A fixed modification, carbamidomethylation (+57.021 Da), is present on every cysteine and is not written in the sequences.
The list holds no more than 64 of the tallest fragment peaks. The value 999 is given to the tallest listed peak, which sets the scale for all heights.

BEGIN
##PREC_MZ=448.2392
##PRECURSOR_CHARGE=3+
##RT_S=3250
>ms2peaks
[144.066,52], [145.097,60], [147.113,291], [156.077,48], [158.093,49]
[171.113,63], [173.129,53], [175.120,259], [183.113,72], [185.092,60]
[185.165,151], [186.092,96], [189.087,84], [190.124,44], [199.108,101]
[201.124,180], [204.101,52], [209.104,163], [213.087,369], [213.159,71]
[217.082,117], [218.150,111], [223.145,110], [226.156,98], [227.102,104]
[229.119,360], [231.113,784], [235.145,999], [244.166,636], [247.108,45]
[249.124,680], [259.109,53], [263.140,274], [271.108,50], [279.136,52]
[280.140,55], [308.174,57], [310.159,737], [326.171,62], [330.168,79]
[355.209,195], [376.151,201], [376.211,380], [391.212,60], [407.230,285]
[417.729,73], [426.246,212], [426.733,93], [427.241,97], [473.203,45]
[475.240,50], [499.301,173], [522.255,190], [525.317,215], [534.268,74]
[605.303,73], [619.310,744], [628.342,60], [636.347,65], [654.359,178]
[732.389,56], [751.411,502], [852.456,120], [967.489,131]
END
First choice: YVLDTPEVAHAK
ID confidence: 99%
Alternatives: none
Monoisotopic mass: 1341.6929 Da
Intensity explained: 37%
Organism: Bombyx mori
Precursor neutral mass: 1341.696 Da
Fragment annotation:
147.113	y1
201.124	y2-NH3
218.150	y2
235.145	a2
263.140	b2
280.140	internal AHA
308.174	internal VAH
326.171	internal PEV
330.168	internal LDT
355.209	y3
376.211	y7^2
417.729	y8-H2O^2
426.246	y4
426.733	y8^2
475.240	y9-H2O^2
525.317	y5
534.268	internal PEVAH
605.303	internal PEVAHA
636.347	y6-H2O
654.359	y6
751.411	y7
852.456	y8
967.489	y9

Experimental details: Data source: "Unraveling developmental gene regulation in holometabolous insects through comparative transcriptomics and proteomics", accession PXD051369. Organism: Bombyx mori. The sample: material: whole animal; time: pupa, day 3 post-pupation; stage: pupa. The peptides come from proteins digested with trypsin. The peptide ions were fragmented by HCD; the mass spectrometer was Orbitrap Exploris 480.